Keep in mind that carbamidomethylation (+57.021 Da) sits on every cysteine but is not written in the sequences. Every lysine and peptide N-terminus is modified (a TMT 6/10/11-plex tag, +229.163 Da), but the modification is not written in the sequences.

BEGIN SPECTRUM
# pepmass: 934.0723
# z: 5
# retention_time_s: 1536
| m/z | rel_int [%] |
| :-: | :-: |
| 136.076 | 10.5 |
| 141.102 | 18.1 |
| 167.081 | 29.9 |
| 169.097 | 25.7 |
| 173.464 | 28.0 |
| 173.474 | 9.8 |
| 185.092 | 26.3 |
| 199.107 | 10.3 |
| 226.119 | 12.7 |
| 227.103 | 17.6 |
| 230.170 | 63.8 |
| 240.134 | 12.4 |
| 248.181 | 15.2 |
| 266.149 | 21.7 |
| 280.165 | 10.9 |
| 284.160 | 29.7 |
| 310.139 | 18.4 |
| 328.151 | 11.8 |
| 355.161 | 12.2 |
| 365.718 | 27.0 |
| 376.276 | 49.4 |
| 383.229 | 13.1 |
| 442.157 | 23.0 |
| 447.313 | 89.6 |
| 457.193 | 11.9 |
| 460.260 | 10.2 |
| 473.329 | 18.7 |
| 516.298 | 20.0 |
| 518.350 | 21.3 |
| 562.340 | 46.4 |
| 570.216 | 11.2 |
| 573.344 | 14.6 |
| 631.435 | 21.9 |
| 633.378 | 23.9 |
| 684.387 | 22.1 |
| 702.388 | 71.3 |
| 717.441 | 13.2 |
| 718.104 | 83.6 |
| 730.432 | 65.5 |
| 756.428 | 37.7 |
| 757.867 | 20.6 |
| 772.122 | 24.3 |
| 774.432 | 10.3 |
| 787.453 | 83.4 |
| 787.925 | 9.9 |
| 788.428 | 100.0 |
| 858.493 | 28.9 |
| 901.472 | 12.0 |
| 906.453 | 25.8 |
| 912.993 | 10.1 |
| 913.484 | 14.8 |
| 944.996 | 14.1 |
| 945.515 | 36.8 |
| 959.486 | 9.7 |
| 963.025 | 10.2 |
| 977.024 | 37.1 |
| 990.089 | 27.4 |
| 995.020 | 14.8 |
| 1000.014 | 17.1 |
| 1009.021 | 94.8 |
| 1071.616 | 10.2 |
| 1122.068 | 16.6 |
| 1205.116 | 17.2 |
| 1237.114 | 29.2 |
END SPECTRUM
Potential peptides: {"ETIEPNSM(+15.99)AKPESQPETEPSVVPSLPDNDQSAGPADAK": 0.99}
Mods: oxidation on M8
Precursor error: +0.8 ppm
Matched intensity: 71%
Source protein: BTB domain-containing protein (CTHT_0050450, G0SD17)
Protein positions: 1031-1068
Species: Chaetomium thermophilum
Observed mass: 4665.325 Da
Assignments: 788.428 (b10++), 1009.021 (b14++), 447.313 (y2), 787.453 (y6), 702.388 (b4), 730.432 (y5), 230.170 (tag ion), 376.276 (y1), 562.340 (y3), 945.515 (y8), 167.081 (PS-H2O internal), 284.160 (PSV internal), 1237.114 (b18++), 858.493 (y7), 365.718 (y5++), 185.092 (PS internal), 906.453 (y16++), 169.097 (PA internal), 633.378 (y4), 442.157 (PDND internal), 266.149 (PSV-H2O internal), 757.867 (y13++), 310.139 (PET-H2O internal), 141.102 (PA-CO internal), 227.103 (EP internal), 1000.014 (b14-H2O++), 1122.068 (b16++), 913.484 (b6), 573.344 (b3), 944.996 (b13++), 383.229 (PSVV internal), 226.119 (QP internal), 355.161 (QPE internal), 901.472 (b12++), 457.193 (PETE internal), 328.151 (PET internal), 570.216 (PDNDQ internal), 199.107 (EP-CO internal), 460.260 (b2)

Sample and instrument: The sample under study is from Thermochaetoides thermophila. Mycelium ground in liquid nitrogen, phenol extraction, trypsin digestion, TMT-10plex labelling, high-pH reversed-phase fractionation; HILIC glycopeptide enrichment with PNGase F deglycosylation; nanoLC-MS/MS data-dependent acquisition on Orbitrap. Experimental condition: strain: CGMCC 3.17990; material: mycelium; medium: CCM medium; time: 3 days growth; temperature: 30, 50 and 55 °C mixed in one TMT set; fraction: 2. Proteins were subjected to digestion with trypsin. Instrument: Q Exactive Plus; fragmentation: HCD.